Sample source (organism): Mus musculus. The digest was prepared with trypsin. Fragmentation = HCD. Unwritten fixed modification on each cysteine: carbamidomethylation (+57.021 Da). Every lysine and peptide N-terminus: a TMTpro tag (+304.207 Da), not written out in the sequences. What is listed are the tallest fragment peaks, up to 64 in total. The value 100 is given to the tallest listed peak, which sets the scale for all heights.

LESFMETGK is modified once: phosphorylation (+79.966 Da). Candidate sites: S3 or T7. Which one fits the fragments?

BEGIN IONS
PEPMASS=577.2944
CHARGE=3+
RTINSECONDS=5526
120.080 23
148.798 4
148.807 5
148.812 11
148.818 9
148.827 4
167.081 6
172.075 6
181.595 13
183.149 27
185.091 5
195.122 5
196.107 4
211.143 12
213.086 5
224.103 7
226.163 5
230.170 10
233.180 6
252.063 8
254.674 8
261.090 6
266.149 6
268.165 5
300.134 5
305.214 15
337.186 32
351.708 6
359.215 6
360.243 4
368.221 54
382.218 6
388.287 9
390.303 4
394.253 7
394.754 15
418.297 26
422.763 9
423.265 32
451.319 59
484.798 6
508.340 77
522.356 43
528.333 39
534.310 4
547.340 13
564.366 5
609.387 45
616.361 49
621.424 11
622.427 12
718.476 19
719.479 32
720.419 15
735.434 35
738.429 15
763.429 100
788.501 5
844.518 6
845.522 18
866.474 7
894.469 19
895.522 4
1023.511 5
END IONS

The assignment to S3 agrees with y3 at 609.387 and y4 at 738.429, while the assignment to T7 does not. S3 carries the modification: LES[+79.9663]FMETGK.

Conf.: 99%
Interpreted peaks: 120.080: F immonium, 226.163: y1²⁺, 254.674: y2²⁺, 261.090: internal-ME, 305.214: whole tag, 390.303: a1, 418.297: b1, 451.319: y1, 508.340: y2, 547.340: b2, 609.387: y3, 616.361: b3-H3PO4, 720.419: y4-H2O, 738.429: y4, 763.429: b4-H3PO4, 894.469: b5-H3PO4, 1023.511: b6-H3PO4